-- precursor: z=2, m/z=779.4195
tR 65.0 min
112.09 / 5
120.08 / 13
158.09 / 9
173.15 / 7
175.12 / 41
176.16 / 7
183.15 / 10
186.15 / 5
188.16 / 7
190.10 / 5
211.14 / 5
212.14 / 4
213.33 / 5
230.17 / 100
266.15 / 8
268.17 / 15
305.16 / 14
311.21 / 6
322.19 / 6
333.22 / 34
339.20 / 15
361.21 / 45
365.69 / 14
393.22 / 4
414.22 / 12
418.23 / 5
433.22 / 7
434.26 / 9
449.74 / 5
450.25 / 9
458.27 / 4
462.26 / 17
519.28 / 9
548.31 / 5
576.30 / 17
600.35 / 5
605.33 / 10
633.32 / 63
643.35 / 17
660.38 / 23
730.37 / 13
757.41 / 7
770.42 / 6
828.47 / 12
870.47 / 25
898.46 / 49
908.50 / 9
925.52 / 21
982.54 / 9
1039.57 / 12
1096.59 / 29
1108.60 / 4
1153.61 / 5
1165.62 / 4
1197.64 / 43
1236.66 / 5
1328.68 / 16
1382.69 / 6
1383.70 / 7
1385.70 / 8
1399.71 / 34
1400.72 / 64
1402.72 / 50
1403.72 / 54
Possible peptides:
* [TMT6plex]-MTGGGPPAPLGAFR [high]
Chemical formula: C67[13C]4H113N18[15N]O18S
Theoretical neutral mass: 1556.8336 Da
Error: -5.9 ppm
Intensity explained: 69%
Bond coverage: 11 of 13
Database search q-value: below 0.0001
From protein: Proline rich 33 (PRR33, A0A3Q2HTQ2)
Residues: 118-131
Organism: Equus caballus
Annotated peaks:
y1: 175.12
y2: 322.19
y3: 393.22
y4: 450.25
y6: 660.38
y8: 828.47
y9: 925.52
y10: 982.54
y11: 1039.57
y12: 1096.59
y13: 1197.64
b1: 361.21
b2: 462.26
b3: 519.28
b4: 576.30
b5: 633.32
b6: 730.37
b8: 898.46
b10: 1108.60
b11: 1165.62
b12: 1236.66
y1-NH3: 158.09
y2-NH3: 305.16
y4-NH3: 433.22
y6-NH3: 643.35
y9-NH3: 908.50
a1: 333.22
a2: 434.26
a4: 548.31
a5: 605.33
a8: 870.47
prec-H2O++: 770.42
int PL-CO: 183.15
int PL: 211.14
int PPA: 266.15
int PLG: 268.17
int APLG: 339.20
imm R-NH3: 112.09
imm F: 120.08
cleaved tag: 230.17

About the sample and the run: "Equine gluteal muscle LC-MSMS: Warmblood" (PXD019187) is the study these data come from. This one is from Equus caballus. The sample: strain: Warmblood; material: gluteus medius muscle; mixed groups: myofibrillar myopathy and control horses in one TMT10 set; extract: RIPA buffer protein extract, tryptic peptides. The peptides result from digestion with trypsin. Measured on Q Exactive HF.